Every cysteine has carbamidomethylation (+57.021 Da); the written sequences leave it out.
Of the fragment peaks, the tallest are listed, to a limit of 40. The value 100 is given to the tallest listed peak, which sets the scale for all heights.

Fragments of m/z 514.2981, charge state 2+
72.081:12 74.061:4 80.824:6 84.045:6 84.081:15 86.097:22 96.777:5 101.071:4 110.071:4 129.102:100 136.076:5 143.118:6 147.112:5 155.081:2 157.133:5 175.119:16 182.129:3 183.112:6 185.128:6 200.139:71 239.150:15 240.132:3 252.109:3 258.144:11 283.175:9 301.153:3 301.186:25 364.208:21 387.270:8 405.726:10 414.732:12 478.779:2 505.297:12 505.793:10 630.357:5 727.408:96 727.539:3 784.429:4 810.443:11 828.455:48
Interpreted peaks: 175.119 y1 +R, 387.270 y3 +VL, 630.357 y5 +QD, 727.408 y6 +P, 364.208 y6++, 828.455 y7 +T, 414.732 y7++, 478.779 y8++ +K, 200.139 b2 +AK, 301.186 b3 +T, 810.443 y7-H2O, 405.726 y7-H2O++, 182.129 b2-H2O, 183.112 b2-NH3, 283.175 b3-H2O, 505.297 parent-H2O++, 72.081 immonium V, 74.061 immonium T, 84.045 immonium Q-NH3, 84.081 immonium K-NH3, 86.097 immonium L/I, 101.071 immonium Q
Rank 1: AKTPQDVLR
Confidence in the match: 0.99
Molecular formula: C44H78N14O14; Calculated mass: 1026.5822 Da; Precursor error: -0.5 ppm; Bond coverage: 6 of 8; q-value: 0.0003

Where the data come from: Recorded for this sample: organism: Synechococcus; treatment: cyanophage infection. Protease: trypsin. Acquisition: HCD on Q Exactive.